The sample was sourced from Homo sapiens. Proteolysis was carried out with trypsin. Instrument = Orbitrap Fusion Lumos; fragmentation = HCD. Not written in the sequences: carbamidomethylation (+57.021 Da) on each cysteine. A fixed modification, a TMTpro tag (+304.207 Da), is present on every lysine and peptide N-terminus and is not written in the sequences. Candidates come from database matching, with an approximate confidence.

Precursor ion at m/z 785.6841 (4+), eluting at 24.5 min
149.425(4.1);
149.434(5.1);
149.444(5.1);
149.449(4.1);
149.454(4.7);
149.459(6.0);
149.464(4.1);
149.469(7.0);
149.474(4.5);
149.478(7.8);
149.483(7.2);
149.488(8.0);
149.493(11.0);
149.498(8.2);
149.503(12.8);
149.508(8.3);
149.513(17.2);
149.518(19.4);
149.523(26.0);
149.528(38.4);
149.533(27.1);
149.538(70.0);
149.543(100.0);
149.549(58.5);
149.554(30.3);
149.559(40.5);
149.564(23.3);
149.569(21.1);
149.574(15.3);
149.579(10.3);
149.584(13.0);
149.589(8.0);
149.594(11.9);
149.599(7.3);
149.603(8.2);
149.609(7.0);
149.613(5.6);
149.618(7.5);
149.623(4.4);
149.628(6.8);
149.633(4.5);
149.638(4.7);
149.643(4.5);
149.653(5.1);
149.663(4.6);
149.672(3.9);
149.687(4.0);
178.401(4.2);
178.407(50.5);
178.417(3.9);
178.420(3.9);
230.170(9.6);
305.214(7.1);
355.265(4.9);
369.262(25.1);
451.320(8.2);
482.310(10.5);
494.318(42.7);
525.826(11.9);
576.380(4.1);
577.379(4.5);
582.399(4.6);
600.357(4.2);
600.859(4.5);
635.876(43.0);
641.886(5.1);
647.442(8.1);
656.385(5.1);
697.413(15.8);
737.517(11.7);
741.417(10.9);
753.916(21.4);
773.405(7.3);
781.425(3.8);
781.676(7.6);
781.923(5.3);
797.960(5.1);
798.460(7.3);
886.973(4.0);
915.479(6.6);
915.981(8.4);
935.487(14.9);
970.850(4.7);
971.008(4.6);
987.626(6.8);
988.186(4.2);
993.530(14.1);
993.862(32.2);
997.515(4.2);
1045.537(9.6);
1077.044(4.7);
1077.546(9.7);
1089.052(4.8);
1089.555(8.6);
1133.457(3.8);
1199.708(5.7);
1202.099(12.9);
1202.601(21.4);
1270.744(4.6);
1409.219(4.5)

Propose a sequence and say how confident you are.
KPESPYGNLCDAPDSPRPVK
Match confidence: firm

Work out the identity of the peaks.
* 305.214 = cleaved tag
* 369.262 = b1++
* 451.320 = y1+
* 482.310 = b3++
* 494.318 = y6++
* 525.826 = b4++
* 600.357 = y8++
* 600.859 = y8++ isotope
* 635.876 = y9++
* 647.442 = y3+
* 737.517 = b1+
* 741.417 = b8++
* 773.405 = y11++
* 781.425 = prec-NH3++++
* 781.676 = prec-NH3++++ isotope
* 781.923 = prec-NH3++++ 2nd isotope
* 797.960 = b9++
* 798.460 = b9++ isotope
* 886.973 = y13++
* 915.479 = y14++
* 915.981 = y14++ isotope
* 935.487 = b11++
* 971.008 = b12++
* 987.626 = y6+
* 1045.537 = y16++
* 1077.044 = b14++
* 1077.546 = b14++ isotope
* 1089.052 = y17++
* 1089.555 = y17++ isotope
* 1199.708 = y8+
* 1202.099 = y19++
* 1202.601 = y19++ isotope
* 1270.744 = y9+

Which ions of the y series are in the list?
y1, y3, y6, y8, y9, y11, y13, y14, y16, y17 and y19.

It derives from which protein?
A-kinase anchor protein 11 (AKAP11, Q9UKA4), residues 419 to 438.

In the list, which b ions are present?
b1, b3, b4, b8, b9, b11, b12 and b14.